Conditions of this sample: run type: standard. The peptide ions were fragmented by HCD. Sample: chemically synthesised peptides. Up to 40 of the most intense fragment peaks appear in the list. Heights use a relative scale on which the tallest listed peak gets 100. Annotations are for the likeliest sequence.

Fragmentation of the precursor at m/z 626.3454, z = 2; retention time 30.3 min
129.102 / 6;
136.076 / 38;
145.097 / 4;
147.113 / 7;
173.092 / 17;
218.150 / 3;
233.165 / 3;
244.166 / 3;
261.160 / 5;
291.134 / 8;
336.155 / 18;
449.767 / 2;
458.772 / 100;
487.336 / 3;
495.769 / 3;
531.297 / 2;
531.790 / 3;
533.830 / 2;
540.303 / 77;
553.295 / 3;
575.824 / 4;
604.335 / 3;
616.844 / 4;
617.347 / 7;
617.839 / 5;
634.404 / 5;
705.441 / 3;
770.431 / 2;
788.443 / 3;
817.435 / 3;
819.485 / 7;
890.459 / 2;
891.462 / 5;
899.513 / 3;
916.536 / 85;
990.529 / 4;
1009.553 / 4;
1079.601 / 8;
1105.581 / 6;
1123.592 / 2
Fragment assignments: y1 +K (147.113) | y2 +A (218.150) | y4 +RI (487.336) | y5 +F (634.404) | y6 +A (705.441) | y7 +N (819.485) | y8 +P (916.536) | y8++ (458.772) | y9 +Y (1079.601) | y9++ (540.303) | y10++ +A (575.824) | b2 +TA (173.092) | b3 +Y (336.155) | b10 (1105.581) | b10++ (553.295) | y1-H2O (129.102) | y8-NH3 (899.513) | y9-NH3++ (531.790) | a2 (145.097) | precursor-H2O++ (617.347) | precursor-NH3++ (617.839) | imm. Y (136.076)
Call: TAYPNAFRIAK (confidence 0.99)